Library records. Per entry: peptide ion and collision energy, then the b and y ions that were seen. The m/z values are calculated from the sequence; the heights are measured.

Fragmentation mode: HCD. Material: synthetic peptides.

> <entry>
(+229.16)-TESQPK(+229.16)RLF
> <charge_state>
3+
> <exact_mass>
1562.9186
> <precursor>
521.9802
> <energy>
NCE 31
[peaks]
166.086 24% (y1)
279.170 7% (y2)
435.271 28% (y3)
445.295 16% (y5(2+))
460.260 71% (b2)
547.292 37% (b3)
552.840 100% (y7(2+))
565.335 54% (b6(2+))
617.361 36% (y8(2+))
675.351 43% (b4)
889.582 7% (y5)

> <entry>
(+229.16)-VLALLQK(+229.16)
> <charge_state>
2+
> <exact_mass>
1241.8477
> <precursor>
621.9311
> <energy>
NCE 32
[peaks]
329.239 100% (b1)
376.276 46% (y1)
442.323 65% (b2)
457.815 1% (y6(2+))
504.334 56% (y2)
513.360 72% (b3)
617.418 65% (y3)
626.444 65% (b4)
730.502 53% (y4)
739.528 45% (b5)
801.540 65% (y5)
867.586 23% (b6)
914.624 99% (y6)

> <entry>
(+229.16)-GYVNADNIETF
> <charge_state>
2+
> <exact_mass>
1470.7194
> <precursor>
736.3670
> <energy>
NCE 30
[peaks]
166.086 31% (y1)
267.134 41% (y2)
396.177 3% (y3)
450.255 12% (b2)
549.323 27% (b3)
663.366 31% (b4)
734.403 22% (b5)
849.430 41% (b6)
963.473 100% (b7)
1076.557 30% (b8)
1205.600 23% (b9)

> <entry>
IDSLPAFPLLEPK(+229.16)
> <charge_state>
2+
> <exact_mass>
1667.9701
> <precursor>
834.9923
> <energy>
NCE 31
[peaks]
229.118 6% (b2)
316.150 20% (b3)
376.276 6% (y1)
463.300 11% (y6(2+))
473.328 66% (y2)
536.834 10% (y7(2+))
602.371 17% (y3)
620.879 20% (y9(2+))
677.421 3% (y10(2+))
715.455 11% (y4)
744.393 1% (b7)
828.539 4% (y5)
925.592 100% (y6)
1072.660 10% (y7)
1143.698 4% (y8)
1240.750 31% (y9)

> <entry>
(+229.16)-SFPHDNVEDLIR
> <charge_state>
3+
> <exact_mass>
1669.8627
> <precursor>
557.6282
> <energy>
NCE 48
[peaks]
175.119 22% (y1)
288.203 4% (y2)
317.202 41% (b1)
349.695 7% (b4(2+))
401.287 17% (y3)
407.208 12% (b5(2+))
464.271 100% (b2)
516.314 5% (y4)
561.323 5% (b3)
645.357 4% (y5)
698.382 1% (b4)
744.425 2% (y6)
858.468 4% (y7)
973.495 3% (y8)

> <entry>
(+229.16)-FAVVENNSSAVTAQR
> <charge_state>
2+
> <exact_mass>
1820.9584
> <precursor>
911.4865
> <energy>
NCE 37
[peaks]
175.119 37% (y1)
303.178 6% (y2)
374.215 9% (y3)
377.239 67% (b1)
448.276 100% (b2)
475.262 14% (y4)
547.344 86% (b3)
574.331 5% (y5)
645.368 7% (y6)
646.413 44% (b4)
732.400 8% (y7)
775.455 28% (b5)
819.432 11% (y8)
889.498 17% (b6)
933.475 11% (y9)
1003.541 9% (b7)
1047.518 30% (y10)
1090.573 6% (b8)
1176.560 33% (y11)
1248.642 8% (b10)
1275.629 40% (y12)
1347.711 5% (b11)
1374.697 21% (y13)
1445.734 28% (y14)
1448.758 2% (b12)
1647.854 7% (b14)

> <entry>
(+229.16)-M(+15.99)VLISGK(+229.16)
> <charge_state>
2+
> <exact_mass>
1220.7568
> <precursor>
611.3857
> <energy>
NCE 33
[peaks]
376.276 16% (y1)
377.206 54% (b1)
433.297 40% (y2)
476.274 32% (b2)
520.329 100% (y3)
589.358 37% (b3)
633.413 68% (y4)
702.442 20% (b4)
746.497 49% (y5)
789.474 5% (b5)
845.566 32% (y6)

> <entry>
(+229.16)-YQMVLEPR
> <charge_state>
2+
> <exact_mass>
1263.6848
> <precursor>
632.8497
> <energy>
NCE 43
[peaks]
175.119 40% (y1)
272.172 100% (y2)
393.234 18% (b1)
401.214 1% (y3)
514.298 2% (y4)
521.292 39% (b2)
613.367 2% (y5)
652.333 40% (b3)
744.407 3% (y6)
751.401 26% (b4)
864.485 9% (b5)
872.466 3% (y7)
993.528 4% (b6)

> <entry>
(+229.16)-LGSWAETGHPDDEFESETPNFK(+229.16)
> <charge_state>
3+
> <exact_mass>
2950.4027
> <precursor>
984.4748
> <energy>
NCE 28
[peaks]
343.254 9% (b1)
367.724 5% (y4(2+))
376.276 18% (y1)
487.308 4% (b3)
523.344 9% (y2)
584.801 46% (b9(2+))
637.387 7% (y3)
673.387 6% (b4)
690.841 16% (b11(2+))
734.440 100% (y4)
744.424 8% (b5)
748.354 26% (b12(2+))
812.876 29% (b13(2+))
835.488 40% (y5)
873.467 18% (b6)
886.410 17% (b14(2+))
892.415 22% (y13(2+))
950.931 33% (b15(2+))
964.530 14% (y6)
974.514 11% (b7)
994.447 10% (b16(2+))
1031.536 26% (b8)
1039.979 4% (y16(2+))
1051.562 28% (y7)
1058.969 19% (b17(2+))
1109.492 19% (b18(2+))
1168.595 40% (b9)
1180.605 15% (y8)
1327.673 9% (y9)
1456.716 5% (y10)
1571.743 5% (y11)
1783.822 7% (y13)